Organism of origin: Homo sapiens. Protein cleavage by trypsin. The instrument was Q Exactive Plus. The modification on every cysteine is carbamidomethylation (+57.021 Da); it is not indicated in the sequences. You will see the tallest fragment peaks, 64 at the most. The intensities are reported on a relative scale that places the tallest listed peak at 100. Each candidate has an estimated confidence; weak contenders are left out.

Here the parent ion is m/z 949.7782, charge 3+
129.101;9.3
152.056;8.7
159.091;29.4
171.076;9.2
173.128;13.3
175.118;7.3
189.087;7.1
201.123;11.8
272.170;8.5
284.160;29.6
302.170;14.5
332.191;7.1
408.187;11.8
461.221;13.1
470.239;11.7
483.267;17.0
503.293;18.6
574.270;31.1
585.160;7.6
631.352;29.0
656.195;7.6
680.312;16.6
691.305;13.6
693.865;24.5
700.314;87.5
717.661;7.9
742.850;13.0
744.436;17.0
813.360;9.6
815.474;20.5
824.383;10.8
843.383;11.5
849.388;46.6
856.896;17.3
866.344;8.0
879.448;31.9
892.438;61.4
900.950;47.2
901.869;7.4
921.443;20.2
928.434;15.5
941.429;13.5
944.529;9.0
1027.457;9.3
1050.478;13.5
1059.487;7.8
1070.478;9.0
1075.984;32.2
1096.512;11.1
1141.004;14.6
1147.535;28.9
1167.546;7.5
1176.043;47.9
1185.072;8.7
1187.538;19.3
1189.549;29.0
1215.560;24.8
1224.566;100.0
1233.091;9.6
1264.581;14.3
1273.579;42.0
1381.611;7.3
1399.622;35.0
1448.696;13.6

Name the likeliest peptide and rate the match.
STLPPAGRPSEEPEPDY(ph)EAIQTLNR (prob. 99%)

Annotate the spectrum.
175.118 = y(1) | 503.293 = y(4) | 631.352 = y(5) | 744.436 = y(6) | 815.474 = y(7) | 1187.538 = y(9) | 1399.622 = y(11) | 700.314 = y(11)²⁺ | 813.360 = y(13)²⁺ | 1141.004 = y(19)²⁺ | 1273.579 = y(22)²⁺ | 849.388 = y(22)³⁺ | 189.087 = b(2) | 302.170 = b(3) | 1448.696 = b(14) | 1381.611 = y(11)-H2O | 691.305 = y(11)-H2O²⁺ | 1264.581 = y(22)-H2O²⁺ | 171.076 = b(2)-H2O | 284.160 = b(3)-H2O | 470.239 = internal RPSE | 585.160 = internal EPDY(ph) | 656.195 = internal PDY(ph)EA